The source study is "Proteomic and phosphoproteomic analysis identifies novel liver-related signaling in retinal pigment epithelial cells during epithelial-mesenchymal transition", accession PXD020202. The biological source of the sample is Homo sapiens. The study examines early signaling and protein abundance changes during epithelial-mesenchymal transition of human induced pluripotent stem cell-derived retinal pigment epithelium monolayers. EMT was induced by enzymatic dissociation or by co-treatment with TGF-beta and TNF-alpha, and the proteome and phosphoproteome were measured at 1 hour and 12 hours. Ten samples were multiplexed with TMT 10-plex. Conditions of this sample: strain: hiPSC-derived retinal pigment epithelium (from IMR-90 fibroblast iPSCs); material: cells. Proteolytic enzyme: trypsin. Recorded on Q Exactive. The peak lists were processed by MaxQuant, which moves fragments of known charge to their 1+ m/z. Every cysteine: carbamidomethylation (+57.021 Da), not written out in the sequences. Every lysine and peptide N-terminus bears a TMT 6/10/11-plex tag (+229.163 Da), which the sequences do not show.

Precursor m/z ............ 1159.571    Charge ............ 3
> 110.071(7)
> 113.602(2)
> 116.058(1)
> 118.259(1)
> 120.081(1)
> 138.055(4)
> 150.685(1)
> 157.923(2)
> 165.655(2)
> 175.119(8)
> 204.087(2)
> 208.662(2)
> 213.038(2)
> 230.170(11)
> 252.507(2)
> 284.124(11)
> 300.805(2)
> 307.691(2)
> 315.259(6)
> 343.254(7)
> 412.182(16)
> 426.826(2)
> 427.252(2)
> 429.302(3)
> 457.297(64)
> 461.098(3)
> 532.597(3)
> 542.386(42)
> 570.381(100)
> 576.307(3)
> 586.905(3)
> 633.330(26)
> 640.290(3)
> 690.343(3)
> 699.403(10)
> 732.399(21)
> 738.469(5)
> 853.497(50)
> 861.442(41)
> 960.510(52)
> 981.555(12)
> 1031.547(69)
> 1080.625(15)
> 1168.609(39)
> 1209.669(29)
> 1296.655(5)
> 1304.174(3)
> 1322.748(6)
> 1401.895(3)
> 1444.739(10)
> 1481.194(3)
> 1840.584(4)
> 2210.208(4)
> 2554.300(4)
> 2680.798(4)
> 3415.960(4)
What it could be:
#1 LNIPADQVELSM[+15.9949]GM[+15.9949]SADFQHAVEVGSTNVR	near certain
Modified residues: oxidation on M12 and oxidation on M14
Calculated mass: 3475.6915 Da
Bonds covered: 18 of 29
Protein match: Pyridoxal phosphate homeostasis protein (PLPBP, O94903)
Taxon: Homo sapiens
Precursor neutral mass: 3475.691 Da
Order not fixed by the main ion series: P4-A5, S11-F18, S26-V29
Ion assignments:
- imm H, 110.071
- imm F, 120.081
- y1, 175.119
- cleaved tag, 230.170
- int(PAD), 284.124
- a1, 315.259
- b1, 343.254
- int(PADQ), 412.182
- a2, 429.302
- b2, 457.297
- a3, 542.386
- b3, 570.381
- y5, 576.307
- y6, 633.330
- int(PADQVE), 640.290
- y7, 732.399
- b5, 738.469
- b6, 853.497
- y8, 861.442
- y9, 960.510
- b7, 981.555
- y10, 1031.547
- b8, 1080.625
- y11, 1168.609
- b9, 1209.669
- y12, 1296.655
- b10, 1322.748